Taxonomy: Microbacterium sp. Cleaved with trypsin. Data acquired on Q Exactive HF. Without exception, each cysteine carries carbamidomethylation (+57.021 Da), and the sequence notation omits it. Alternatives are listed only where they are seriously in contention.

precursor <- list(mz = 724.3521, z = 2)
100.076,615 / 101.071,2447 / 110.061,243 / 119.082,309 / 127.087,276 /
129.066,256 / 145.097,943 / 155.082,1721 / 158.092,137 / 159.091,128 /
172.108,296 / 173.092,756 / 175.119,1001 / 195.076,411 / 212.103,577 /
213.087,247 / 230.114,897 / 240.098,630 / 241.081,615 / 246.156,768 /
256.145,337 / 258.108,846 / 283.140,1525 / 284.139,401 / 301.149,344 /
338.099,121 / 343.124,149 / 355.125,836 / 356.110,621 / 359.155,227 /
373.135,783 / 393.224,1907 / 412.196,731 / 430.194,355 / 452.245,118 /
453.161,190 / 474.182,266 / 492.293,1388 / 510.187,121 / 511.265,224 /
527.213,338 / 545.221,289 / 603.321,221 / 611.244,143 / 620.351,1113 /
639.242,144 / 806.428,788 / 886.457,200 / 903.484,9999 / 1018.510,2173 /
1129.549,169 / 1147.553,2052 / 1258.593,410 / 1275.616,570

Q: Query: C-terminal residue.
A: It is arginine (R).

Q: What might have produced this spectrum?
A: ATQEDPWQVFAR (very strong, 99%)

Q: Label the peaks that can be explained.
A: 903.484 (y7), 101.071 (imm Q), 1018.510 (y8), 1147.553 (y9), 393.224 (y3), 155.082 (b2-H2O), 283.140 (b3-H2O), 492.293 (y4), 620.351 (y5), 175.119 (y1), 145.097 (a2), 230.114 (internal-TQ), 258.108 (internal-QE), 355.125 (internal-QED-H2O), 806.428 (y6), 373.135 (internal-QED), 246.156 (y2), 173.092 (b2), 412.196 (internal-PWQ), 240.098 (internal-QE-H2O), 212.103 (internal-TQ-H2O), 1275.616 (y10), 1258.593 (y10-NH3), 284.139 (internal-PW), 430.194 (b4), 301.149 (b3), 527.213 (b5-H2O), 256.145 (internal-PW-CO), 545.221 (b5), 474.182 (internal-TQED), 213.087 (internal-DP), 359.155 (internal-TQE), 511.265 (internal-PWQV), 603.321 (y5-NH3), 886.457 (y7-NH3), 1129.549 (y9-H2O), 158.092 (y1-NH3), 159.091 (imm W), 452.245 (y7 2+)

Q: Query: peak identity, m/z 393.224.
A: That peak, m/z 393.224, is y3: the last 3 residues (FAR), charge 1+.

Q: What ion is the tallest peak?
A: The signal at m/z 903.484 is annotated y7: the last 7 residues (PWQVFAR), charge 1+.

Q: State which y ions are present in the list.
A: y1, y2, y3, y4, y5, y6, y7, y8, y9 and y10.